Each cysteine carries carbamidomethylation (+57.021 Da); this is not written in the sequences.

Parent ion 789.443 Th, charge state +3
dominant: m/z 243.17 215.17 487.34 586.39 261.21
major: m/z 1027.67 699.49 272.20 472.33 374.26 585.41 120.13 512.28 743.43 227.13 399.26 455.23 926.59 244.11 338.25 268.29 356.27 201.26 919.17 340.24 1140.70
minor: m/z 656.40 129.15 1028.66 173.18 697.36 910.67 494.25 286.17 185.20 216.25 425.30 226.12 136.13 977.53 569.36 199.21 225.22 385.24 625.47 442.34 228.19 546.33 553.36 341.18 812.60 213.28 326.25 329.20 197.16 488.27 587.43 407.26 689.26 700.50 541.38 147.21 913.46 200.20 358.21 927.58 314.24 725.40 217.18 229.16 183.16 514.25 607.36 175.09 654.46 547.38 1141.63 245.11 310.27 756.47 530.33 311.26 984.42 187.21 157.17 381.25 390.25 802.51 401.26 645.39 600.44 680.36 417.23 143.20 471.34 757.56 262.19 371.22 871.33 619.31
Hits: {"ELISSPELDNQLTNLIVLLNK": "toss-up", "EIISSPELDNQLTNLIVLLNK": "toss-up"}
Marked peaks for the leading candidate:
| m/z | ion |
|---|---|
| 147.21 | y1+ |
| 261.21 | y2+ |
| 374.26 | y3+ |
| 487.34 | y4+ |
| 586.39 | y5+ |
| 699.49 | y6+ |
| 812.60 | y7+ |
| 926.59 | y8+ |
| 1027.67 | y9+ |
| 1140.70 | y10+ |
| 919.17 | y16++ |
| 243.17 | b2+ |
| 356.27 | b3+ |
| 530.33 | b5+ |
| 756.47 | b7+ |
| 984.42 | b9+ |
| 129.15 | y1-H2O+ |
| 569.36 | y5-NH3+ |
| 338.25 | b3-H2O+ |
| 425.30 | b4-H2O+ |
| 512.28 | b5-H2O+ |
| 215.17 | a2+ |
| 488.27 | y4+ M+1 |
| 587.43 | y5+ M+1 |
| 700.50 | y6+ M+1 |
| 927.58 | y8+ M+1 |
| 1028.66 | y9+ M+1 |
| 1141.63 | y10+ M+1 |

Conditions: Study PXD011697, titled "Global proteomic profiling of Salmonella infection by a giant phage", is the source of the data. Sample details: organism: Salmonella enterica serovar Typhimurium; material: cells; medium: M9CA medium with glucose. Proteins were digested with trypsin. The instrument was Orbitrap Fusion Lumos. Fragment masses are of low resolution, good to about 0.5 m/z.